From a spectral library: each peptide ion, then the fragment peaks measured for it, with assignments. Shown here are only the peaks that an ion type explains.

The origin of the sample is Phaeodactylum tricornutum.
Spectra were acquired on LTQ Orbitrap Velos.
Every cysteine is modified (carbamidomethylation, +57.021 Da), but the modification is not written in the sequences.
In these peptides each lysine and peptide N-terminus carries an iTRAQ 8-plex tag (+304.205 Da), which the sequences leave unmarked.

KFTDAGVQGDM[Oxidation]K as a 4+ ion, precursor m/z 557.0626
101.071, 5 [immonium Q]
129.102, 6 [GV-CO internal]
157.097, 10 [GV internal]
305.216, 6 [intact tag]
357.193, 3 [y3++]
369.254, 9 [b1++]
440.729, 4 [y5-H2O++]
442.794, 5 [b2++]
451.315, 42 [y1+]
534.352, 6 [y2-CH4SO+]
550.828, 35 [b4++]
586.348, 18 [b5++]
598.350, 7 [y2+]
605.854, 7 [b6-H2O++]
614.858, 100 [b6++]
664.393, 28 [b7++]
706.403, 7 [y4-CH4SO+]
713.374, 4 [y3+]
728.423, 9 [b8++]
770.399, 11 [y4+]
1228.714, 3 [b6+]
ID confidence: very high

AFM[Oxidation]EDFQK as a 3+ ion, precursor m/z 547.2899
101.071, 5 [immonium Q]
102.055, 6 [immonium E]
227.066, 5 [ED-H2O internal]
245.077, 6 [ED internal]
276.134, 7 [FQ internal]
277.086, 8 [M[Oxidation]E internal]
281.679, 4 [y2-NH3++]
290.190, 4 [y2++]
295.111, 4 [FM[Oxidation] internal]
305.215, 9 [intact tag]
363.725, 7 [y3++]
376.249, 40 [b1+]
392.112, 11 [M[Oxidation]ED internal]
451.316, 100 [y1+]
495.321, 8 [a2+]
523.316, 60 [b2+]
539.180, 11 [FM[Oxidation]ED internal]
561.367, 8 [y2-H2O+]
562.348, 36 [y2-NH3+]
579.374, 40 [y2+]
670.352, 35 [b3+]
726.444, 26 [y3+]
799.395, 10 [b4+]
841.470, 9 [y4+]
850.422, 16 [b5-CH4SO+]
914.422, 68 [b5+]
970.512, 9 [y5+]
1061.490, 17 [b6+]
ID confidence: very high

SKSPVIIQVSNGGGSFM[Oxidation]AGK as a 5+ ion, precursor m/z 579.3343
101.071, 4 [immonium Q]
219.079, 3 [M[Oxidation]A internal]
227.176, 3 [II internal]
242.150, 6 [IQ internal]
259.102, 3 [SNG internal]
355.234, 3 [IIQ internal]
363.708, 8 [y4++]
412.774, 4 [b2++]
437.242, 4 [y5++]
447.285, 8 [b3-H2O++]
451.314, 14 [y1+]
456.286, 20 [b3++]
508.336, 44 [y2+]
534.292, 3 [y9-CH4SO++]
554.349, 100 [b5++]
566.288, 4 [y9++]
610.892, 100 [b6++]
662.417, 3 [y4-CH4SO+]
666.831, 3 [y11++]
667.433, 39 [b7++]
726.411, 12 [y4+]
731.463, 39 [b8++]
781.000, 6 [b9++]
873.474, 6 [y5+]
1001.578, 3 [b15-H2O++]
ID confidence: very high

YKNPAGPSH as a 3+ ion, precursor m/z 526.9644
110.071, 44 [immonium H]
156.077, 100 [y1+]
225.099, 7 [y2-H2O+]
243.109, 11 [y2+]
305.216, 6 [intact tag]
340.162, 23 [y3+]
397.183, 35 [y4+]
450.789, 13 [b2++]
468.220, 6 [y5+]
468.273, 10 [b1+]
507.811, 88 [b3++]
520.961, 8 [precursor-H2O+++]
521.292, 10 [precursor-NH3+++]
556.335, 14 [b4++]
565.272, 21 [y6+]
591.856, 32 [b5++]
620.365, 44 [b6++]
703.404, 10 [b8-H2O++]
712.407, 17 [b8++]
1014.607, 6 [b3+]
ID confidence: very high

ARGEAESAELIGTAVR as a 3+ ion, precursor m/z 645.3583
102.055, 6 [immonium E]
175.119, 27 [y1+]
201.087, 4 [EA internal]
257.162, 4 [y2-NH3+]
266.677, 5 [b2++]
274.187, 3 [y2+]
345.226, 3 [y3+]
359.709, 10 [b4++]
446.273, 9 [y4+]
459.750, 29 [b6++]
486.271, 3 [y5-NH3+]
494.260, 6 [b7-H2O++]
503.293, 83 [y5+]
529.778, 5 [b8-H2O++]
538.783, 31 [b8++]
603.306, 100 [b9++]
616.378, 61 [y6+]
639.355, 26 [precursor-H2O+++]
659.848, 56 [b10++]
701.386, 6 [b4-NH3+]
716.390, 9 [b11++]
729.462, 39 [y7+]
744.907, 5 [b12++]
772.427, 5 [b5-NH3+]
858.507, 23 [y8+]
918.497, 4 [b6+]
919.490, 4 [b6+ 13C]
929.543, 8 [y9+]
1005.525, 4 [b7+]
1016.578, 12 [y10+]
1076.560, 8 [b8+]
1177.605, 4 [a9+]
1205.605, 22 [b9+]
1216.654, 4 [y12+]
1318.692, 12 [b10+]
ID confidence: very high